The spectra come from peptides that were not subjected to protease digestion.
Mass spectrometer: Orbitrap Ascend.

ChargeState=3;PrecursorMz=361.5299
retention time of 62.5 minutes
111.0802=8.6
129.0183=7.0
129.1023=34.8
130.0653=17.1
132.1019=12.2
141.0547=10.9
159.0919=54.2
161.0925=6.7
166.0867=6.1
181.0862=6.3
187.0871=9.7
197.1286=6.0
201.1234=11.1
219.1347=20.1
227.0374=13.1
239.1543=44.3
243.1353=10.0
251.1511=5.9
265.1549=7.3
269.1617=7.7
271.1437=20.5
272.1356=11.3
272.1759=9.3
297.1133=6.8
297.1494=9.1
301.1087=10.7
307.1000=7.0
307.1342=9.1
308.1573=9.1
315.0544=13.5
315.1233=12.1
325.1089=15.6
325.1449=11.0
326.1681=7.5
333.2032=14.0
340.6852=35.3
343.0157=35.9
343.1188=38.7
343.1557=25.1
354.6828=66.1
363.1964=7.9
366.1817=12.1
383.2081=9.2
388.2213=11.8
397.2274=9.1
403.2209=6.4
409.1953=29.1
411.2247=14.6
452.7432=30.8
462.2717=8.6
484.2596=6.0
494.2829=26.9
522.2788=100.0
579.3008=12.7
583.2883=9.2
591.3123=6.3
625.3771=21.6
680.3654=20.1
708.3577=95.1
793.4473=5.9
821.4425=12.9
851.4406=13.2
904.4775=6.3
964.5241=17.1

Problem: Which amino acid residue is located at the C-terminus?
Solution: Alanine (A)

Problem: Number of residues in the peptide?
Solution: It has 9 residues.

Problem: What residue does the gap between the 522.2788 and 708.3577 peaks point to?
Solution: The gap equals 186.0789 and corresponds to tryptophan (W), which has a residue mass of 186.0793.

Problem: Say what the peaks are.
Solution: 161.0925 = y2 +AA, 272.1356 = b2 +DR, 409.1953 = b3 +H, 522.2788 = b4 +I, 708.3577 = b5 +W, 354.6828 = b5^2, 821.4425 = b6 +I, 411.2247 = b6^2, 904.4775 = b7-H2O, 452.7432 = b7-H2O^2, 494.2829 = a4, 680.3654 = a5, 793.4473 = a6, 159.0919 = W immonium

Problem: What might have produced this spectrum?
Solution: DRHIWITAA
Confidence: high

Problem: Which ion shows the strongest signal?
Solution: m/z: 522.2788 | Ion: b4 | Description: the first 4 residues (DRHI), charge 1+

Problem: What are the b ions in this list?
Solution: b2, b3, b4, b5 and b6.

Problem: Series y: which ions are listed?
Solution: y2.